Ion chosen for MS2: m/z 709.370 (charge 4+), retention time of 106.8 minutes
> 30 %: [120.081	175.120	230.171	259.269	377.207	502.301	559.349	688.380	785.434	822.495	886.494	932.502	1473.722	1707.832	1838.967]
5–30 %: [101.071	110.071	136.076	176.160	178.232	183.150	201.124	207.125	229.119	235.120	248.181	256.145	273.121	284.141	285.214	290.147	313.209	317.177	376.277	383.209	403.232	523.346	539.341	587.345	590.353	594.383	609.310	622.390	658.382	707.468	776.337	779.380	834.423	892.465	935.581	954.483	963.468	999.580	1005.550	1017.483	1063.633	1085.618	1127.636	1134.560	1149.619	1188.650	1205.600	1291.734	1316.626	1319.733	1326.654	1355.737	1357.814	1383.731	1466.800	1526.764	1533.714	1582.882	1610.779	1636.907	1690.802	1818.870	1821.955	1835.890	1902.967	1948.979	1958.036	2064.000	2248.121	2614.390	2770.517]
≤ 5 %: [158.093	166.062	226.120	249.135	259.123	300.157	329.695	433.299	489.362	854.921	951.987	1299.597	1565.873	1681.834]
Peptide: no peptide assigned

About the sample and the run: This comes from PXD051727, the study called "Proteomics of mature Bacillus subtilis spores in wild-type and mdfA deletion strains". The sample under study is from Bacillus subtilis PY79. Sample details: strain: PY79; material: mature spores; extract: high pH reversed-phase peptide fraction; fraction: 6. The digestion used trypsin. Data acquired on Orbitrap Fusion.